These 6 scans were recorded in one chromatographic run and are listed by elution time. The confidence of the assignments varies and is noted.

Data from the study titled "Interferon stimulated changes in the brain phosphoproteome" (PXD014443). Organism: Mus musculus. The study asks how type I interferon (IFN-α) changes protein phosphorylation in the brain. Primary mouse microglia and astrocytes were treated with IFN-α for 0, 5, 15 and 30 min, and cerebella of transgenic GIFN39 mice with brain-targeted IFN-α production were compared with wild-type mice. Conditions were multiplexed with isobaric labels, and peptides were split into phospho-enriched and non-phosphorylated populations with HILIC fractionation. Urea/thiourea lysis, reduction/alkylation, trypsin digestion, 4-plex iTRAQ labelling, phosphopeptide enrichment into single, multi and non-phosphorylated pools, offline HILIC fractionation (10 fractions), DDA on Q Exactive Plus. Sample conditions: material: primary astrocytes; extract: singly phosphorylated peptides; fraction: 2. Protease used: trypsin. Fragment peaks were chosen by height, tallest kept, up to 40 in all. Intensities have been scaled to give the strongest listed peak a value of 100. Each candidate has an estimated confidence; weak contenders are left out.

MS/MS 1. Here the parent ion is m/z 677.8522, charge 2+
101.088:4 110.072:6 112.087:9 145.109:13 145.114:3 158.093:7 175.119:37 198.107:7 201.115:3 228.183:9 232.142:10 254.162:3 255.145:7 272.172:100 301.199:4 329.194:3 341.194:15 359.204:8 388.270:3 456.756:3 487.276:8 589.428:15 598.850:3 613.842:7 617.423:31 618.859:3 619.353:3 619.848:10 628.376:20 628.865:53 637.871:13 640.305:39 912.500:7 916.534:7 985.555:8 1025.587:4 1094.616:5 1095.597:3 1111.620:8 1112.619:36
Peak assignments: 175.12 -> y1 +R; 272.17 -> y2 +P; 232.14 -> b1 +[iTRAQ4plex]-S; 617.42 -> b3 +IK[iTRAQ4plex]; 916.53 -> b6 +PSD; 158.09 -> y1-17; 254.16 -> y2-18; 255.15 -> y2-17; 341.19 -> y3-98; 640.31 -> y6-98; 912.50 -> y7-98; 456.76 -> y7-98^2; 1025.59 -> y8-98; 985.56 -> b7-98; 589.43 -> a3; 628.87 -> prec-98^2; 112.09 -> Imm-R-17; 145.11 -> tag ion
Candidates, best first:
* [iTRAQ4plex]-SIK[iTRAQ4plex]PSDS[Phospho]PR (50%)
* [iTRAQ4plex]-SLK[iTRAQ4plex]PSDS[Phospho]PR (50%)

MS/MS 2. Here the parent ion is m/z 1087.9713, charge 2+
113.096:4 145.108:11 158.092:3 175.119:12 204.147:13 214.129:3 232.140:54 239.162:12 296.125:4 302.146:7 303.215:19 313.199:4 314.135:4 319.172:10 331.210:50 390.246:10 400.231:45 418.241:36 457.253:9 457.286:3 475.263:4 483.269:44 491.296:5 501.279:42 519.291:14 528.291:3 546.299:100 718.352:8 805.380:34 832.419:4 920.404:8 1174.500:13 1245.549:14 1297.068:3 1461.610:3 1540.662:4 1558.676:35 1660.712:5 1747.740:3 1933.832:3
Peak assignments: 175.12 -> y1 +R; 319.17 -> y3 +GS; 546.30 -> y6 +GAV; 718.35 -> y8 +GD; 805.38 -> y9 +S; 920.40 -> y10 +D; 232.14 -> b1 +[iTRAQ4plex]-S; 331.21 -> b2 +V; 418.24 -> b3 +S; 519.29 -> b4 +T; 832.42 -> b7 +PSE; 158.09 -> y1-17; 302.15 -> y3-17; 528.29 -> y6-18; 1174.50 -> y13-98; 1245.55 -> y14-98; 1461.61 -> y16-98; 1558.68 -> y17-98; 313.20 -> b2-18; 400.23 -> b3-18; 501.28 -> b4-18; 204.15 -> a1; 303.22 -> a2; 390.25 -> a3; 491.30 -> a4; 296.13 -> internal PSE-18; 314.14 -> internal PSE; 145.11 -> tag ion
Candidates, best first:
* [iTRAQ4plex]-SVSTPSEAGS[Phospho]QDSGDGAVGSR (98%)
Calculated monoisotopic mass: 2173.9246 Da; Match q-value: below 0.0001; Residues the ladder does not order: P5-E7, A8-Q11, G14-D15, G16-V18, G19-S20

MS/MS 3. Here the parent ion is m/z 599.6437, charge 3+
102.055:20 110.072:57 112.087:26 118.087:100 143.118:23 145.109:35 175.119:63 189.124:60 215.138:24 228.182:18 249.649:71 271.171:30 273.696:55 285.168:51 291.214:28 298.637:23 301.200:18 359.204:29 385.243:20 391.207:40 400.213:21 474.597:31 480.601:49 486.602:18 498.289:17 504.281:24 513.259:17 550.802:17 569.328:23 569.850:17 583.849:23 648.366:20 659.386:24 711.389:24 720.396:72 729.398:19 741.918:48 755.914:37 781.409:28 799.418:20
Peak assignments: 118.09 -> y1 +V; 189.12 -> y2 +A; 215.14 -> b2^2 +[iTRAQ4plex]-QR; 298.64 -> b3^2 +S[Phospho]; 498.29 -> b3-98; 249.65 -> b3-98^2; 569.33 -> b4-98; 285.17 -> b4-98^2; 781.41 -> b6-98; 391.21 -> b6-98^2; 583.85 -> b8-98^2; 648.37 -> b9-98^2; 720.40 -> b11-98^2; 755.91 -> b12-98^2; 102.06 -> Imm-E; 112.09 -> Imm-R-17; 145.11 -> tag ion
Candidates, best first:
* [iTRAQ4plex]-QRS[Phospho]APDLK[iTRAQ4plex]ESGAAV (99%)
Calculated monoisotopic mass: 1795.9073 Da; Residues the ladder does not order: Q1-R2, A4-A12

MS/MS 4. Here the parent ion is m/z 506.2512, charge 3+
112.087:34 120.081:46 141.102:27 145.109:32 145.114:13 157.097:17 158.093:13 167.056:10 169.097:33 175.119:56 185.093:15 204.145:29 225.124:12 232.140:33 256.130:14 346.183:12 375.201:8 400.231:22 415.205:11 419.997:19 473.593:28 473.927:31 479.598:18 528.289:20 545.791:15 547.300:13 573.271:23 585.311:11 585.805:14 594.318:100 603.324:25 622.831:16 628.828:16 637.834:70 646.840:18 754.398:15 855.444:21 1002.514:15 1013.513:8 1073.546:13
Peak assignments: 175.12 -> y1 +R; 346.18 -> y3 +GN; 232.14 -> b1 +[iTRAQ4plex]-S; 400.23 -> b3 +PA; 547.30 -> b4 +F; 158.09 -> y1-17; 415.21 -> y4-98; 528.29 -> y5-98; 545.79 -> y10-98^2; 594.32 -> y11-98^2; 622.83 -> b11-98^2; 204.15 -> a1; 473.59 -> prec-98^3; 141.10 -> internal PA-28; 169.10 -> internal PA; 112.09 -> Imm-R-17; 120.08 -> Imm-F; 145.11 -> tag ion; 473.93 -> prec-98^3 M+1
Candidates, best first:
* [iTRAQ4plex]-SPAFTSRLS[Phospho]GNR (95%)
Calculated monoisotopic mass: 1515.7317 Da; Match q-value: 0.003; Residues the ladder does not order: P2-A3, T5-S9, G10-N11

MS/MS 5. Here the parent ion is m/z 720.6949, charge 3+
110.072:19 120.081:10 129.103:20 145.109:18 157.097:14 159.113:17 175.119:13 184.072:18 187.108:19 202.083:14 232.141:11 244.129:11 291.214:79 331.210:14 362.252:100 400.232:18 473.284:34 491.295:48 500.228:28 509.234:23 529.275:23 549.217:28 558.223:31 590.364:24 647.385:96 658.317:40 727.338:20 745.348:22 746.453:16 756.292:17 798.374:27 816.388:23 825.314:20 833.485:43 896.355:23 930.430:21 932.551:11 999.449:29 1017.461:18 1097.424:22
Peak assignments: 291.21 -> y1 +K[iTRAQ4plex]; 362.25 -> y2 +A; 491.30 -> y3 +E; 590.36 -> y4 +V; 647.39 -> y5 +G; 746.45 -> y6 +V; 833.49 -> y7 +S; 932.55 -> y8 +V; 232.14 -> b1 +[iTRAQ4plex]-S; 331.21 -> b2 +V; 756.29 -> b5 +S[Phospho]EE; 473.28 -> y3-18; 400.23 -> b3-98; 529.28 -> b4-98; 658.32 -> b5-98; 745.35 -> b6-98; 825.31 -> b6-18; 816.39 -> b7-98; 896.36 -> b7-18; 930.43 -> b8-98; 1017.46 -> b9-98; 1097.42 -> b9-18; 129.10 -> internal VG-28; 157.10 -> internal VG; 159.11 -> internal VS-28; 184.07 -> internal NS-18; 187.11 -> internal VS; 202.08 -> internal NS; 244.13 -> internal SVG; 145.11 -> tag ion
Candidates, best first:
* [iTRAQ4plex]-SVS[Phospho]EESANSLVSVGVEAK[iTRAQ4plex] (99%)
Calculated monoisotopic mass: 2159.0602 Da; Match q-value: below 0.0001; Residues the ladder does not order: S3-E5, S6-L10

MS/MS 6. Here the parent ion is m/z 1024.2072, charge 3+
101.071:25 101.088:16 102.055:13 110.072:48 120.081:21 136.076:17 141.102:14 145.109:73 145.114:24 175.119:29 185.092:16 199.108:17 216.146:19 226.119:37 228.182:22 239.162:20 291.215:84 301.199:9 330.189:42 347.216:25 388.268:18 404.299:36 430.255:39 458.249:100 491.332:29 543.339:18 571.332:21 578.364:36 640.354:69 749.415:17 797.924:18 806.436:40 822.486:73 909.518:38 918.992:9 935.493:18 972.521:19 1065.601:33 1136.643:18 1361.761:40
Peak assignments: 291.22 -> y1 +K[iTRAQ4plex]; 404.30 -> y2 +L; 491.33 -> y3 +S; 578.36 -> y4 +S; 822.49 -> y6 +PF; 909.52 -> y7 +S; 1065.60 -> y9 +GV; 1136.64 -> y10 +A; 1361.76 -> y12 +PQ; 216.15 -> b1 +[iTRAQ4plex]-A; 330.19 -> b2 +N; 458.25 -> b3 +Q; 571.33 -> b4 +I; 640.35 -> b5-98; 749.42 -> b12-98^2; 806.44 -> b13-98^2; 918.99 -> b15-98^2; 430.26 -> a3; 543.34 -> a4; 185.09 -> internal PS; 226.12 -> internal PQ; 101.07 -> Imm-Q; 120.08 -> Imm-F; 145.11 -> tag ion
Candidates, best first:
* [iTRAQ4plex]-ANQIS[Phospho]PSNSSLK[iTRAQ4plex]NPQAGVSPFSSLK[iTRAQ4plex] (95%)
Calculated monoisotopic mass: 3069.5861 Da; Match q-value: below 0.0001; Residues the ladder does not order: S5-N13, P14-Q15, G17-V18, P20-F21